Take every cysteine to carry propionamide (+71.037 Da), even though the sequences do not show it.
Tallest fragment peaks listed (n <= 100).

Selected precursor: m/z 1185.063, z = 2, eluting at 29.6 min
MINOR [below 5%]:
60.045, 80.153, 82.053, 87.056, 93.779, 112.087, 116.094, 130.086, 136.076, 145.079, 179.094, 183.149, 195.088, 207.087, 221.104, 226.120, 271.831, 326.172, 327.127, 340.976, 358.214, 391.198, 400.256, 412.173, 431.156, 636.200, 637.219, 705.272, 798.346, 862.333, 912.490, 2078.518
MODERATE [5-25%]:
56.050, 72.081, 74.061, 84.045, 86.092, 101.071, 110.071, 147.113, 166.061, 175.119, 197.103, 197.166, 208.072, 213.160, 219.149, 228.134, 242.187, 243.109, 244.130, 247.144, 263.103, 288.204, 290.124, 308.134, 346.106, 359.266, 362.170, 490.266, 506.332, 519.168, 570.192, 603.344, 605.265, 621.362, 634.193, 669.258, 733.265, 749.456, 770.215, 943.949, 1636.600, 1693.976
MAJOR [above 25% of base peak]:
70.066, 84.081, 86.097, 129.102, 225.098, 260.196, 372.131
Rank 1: SHM[+15.9949]M[+15.9949]DVQGSTQDSAIKDFVLK (confident, 99%)
Elemental formula: C99H161N27O36S2; Matched intensity: 68%; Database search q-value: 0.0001; Source protein: Protein disulfide-isomerase A4 (PDIA4, P13667); Location: 371-391
Labelled peaks:
ion	m/z
y1	147.113
y2	260.196
y3	359.266
y4	506.332
y5	621.362
y6	749.456
b2	225.098
b3	372.131
b4	519.168
b5	634.193
b6	733.265
y1-H2O	129.102
y1-NH3	130.086
y2-H2O	242.187
y5-H2O	603.344
b2-H2O	207.087
b3-CH4SO	308.134
a1	60.045
a2	197.103
a6	705.272
internal-VL	213.160
internal-FV-CO	219.149
internal-VQ	228.134
internal-KD	244.130
internal-FV	247.144
internal-DF	263.103
internal-DFV	362.170
internal-KDF	391.198
internal-SAIK	400.256
internal-KDFV	490.266
imm. V	72.081
imm. T	74.061
imm. Q-NH3	84.045
imm. K-NH3	84.081
imm. L/I	86.097
imm. Q	101.071
imm. H	110.071

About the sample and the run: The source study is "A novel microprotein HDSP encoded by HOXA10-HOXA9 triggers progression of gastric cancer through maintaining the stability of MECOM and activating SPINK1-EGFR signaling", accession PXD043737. Material from Homo sapiens was analysed. Digestion was done with trypsin. The instrument in this experiment was Q Exactive HF; ions were fragmented by HCD.